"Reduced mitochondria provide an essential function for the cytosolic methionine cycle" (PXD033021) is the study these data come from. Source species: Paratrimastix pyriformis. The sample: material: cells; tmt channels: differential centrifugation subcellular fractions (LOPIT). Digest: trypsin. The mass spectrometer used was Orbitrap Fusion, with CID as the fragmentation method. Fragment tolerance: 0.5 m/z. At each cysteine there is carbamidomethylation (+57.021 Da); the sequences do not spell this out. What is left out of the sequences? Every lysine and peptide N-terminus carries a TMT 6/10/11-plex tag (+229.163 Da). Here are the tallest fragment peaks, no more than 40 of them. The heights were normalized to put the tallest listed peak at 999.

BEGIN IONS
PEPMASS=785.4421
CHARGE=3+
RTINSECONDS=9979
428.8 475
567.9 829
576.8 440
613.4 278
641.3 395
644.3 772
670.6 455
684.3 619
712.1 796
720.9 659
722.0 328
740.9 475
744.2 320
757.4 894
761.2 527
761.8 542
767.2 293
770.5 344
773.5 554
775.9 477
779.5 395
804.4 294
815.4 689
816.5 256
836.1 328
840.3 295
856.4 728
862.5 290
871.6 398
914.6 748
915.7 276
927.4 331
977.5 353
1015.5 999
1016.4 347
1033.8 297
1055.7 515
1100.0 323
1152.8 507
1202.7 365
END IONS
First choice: SLVDLVAQFHTVMAPVLER
ID confidence: 99%
Chemical formula: C104[13C]4H177N26[15N]O29S
Error: +0.6 ppm
Cleavages seen: 9 of 18
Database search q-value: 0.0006
Protein match: Uncharacterized protein (PAPYR_4617, A0ABQ8UJC0)
Protein's organism: Paratrimastix pyriformis
Measured neutral mass: 2353.304 Da
Order not fixed by the main ion series: S1-D4, V6-Q8, P15-R19
Fragment ions:
1015.5 → y9+
757.4 → b5+
644.3 → b4+
914.6 → y8+
856.4 → y15++ or b6+
815.4 → y7+
720.9 → b11++
684.3 → y6+
1055.7 → b8+
670.6 → b10++
576.8 → y10++
871.6 → b14++
779.5 → prec-H2O+++
1202.7 → b9+
1016.4 → y9+ iso1
770.5 → b12++
836.1 → b13++
862.5 → b14-H2O++
613.4 → y5+
915.7 → y8+ iso1
816.5 → y7+ iso1